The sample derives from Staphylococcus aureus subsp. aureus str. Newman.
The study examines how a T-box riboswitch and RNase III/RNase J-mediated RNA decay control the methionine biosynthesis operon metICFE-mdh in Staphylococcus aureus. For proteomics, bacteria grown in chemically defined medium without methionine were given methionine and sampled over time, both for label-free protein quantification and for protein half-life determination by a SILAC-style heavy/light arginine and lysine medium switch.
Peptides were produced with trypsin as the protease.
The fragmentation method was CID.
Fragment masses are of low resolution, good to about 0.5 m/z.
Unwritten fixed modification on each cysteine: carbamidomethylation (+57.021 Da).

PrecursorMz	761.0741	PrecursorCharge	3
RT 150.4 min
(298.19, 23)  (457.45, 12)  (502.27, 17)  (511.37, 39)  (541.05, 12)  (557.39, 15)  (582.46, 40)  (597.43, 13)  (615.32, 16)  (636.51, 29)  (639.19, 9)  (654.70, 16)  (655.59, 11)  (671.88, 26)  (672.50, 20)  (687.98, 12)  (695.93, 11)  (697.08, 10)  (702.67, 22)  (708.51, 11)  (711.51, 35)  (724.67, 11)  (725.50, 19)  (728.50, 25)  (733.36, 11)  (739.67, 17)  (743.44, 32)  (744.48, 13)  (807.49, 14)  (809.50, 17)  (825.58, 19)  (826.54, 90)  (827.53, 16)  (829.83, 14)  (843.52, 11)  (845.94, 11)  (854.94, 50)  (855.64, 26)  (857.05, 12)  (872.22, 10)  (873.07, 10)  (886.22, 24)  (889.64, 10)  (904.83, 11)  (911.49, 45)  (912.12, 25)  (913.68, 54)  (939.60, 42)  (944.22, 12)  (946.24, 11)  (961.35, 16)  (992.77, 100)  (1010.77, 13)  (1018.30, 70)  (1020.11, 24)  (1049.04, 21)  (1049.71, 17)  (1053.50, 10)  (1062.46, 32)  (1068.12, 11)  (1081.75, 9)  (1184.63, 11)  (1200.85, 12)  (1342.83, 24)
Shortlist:
1. SAPFVILDEVEAALDEANVIR[+10.0083] - 0.90
PTMs: a heavy SILAC label on R21; Elemental formula: C95[13C]6H163N21[15N]4O34; Monoisotopic mass: 2280.1877 Da; Intensity explained: 45%; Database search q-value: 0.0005; Source protein: Chromosome partition protein Smc (smc, A0A0H3K892); Taxon: Staphylococcus aureus
Fragment ions:
298.19 → y2
502.27 → b5
511.37 → y4
582.46 → y5
615.32 → b6
636.51 → b12(2+)
671.88 → b13(2+)
711.51 → y6
728.50 → b7 or b14(2+)
809.50 → y7-17
826.54 → y7
827.53 → y7 13C
843.52 → b8
886.22 → b17(2+)
939.60 → y8
992.77 → b19(2+)
1010.77 → y9
1049.04 → b20(2+)
1062.46 → y19(2+)
1081.75 → y10
1342.83 → b13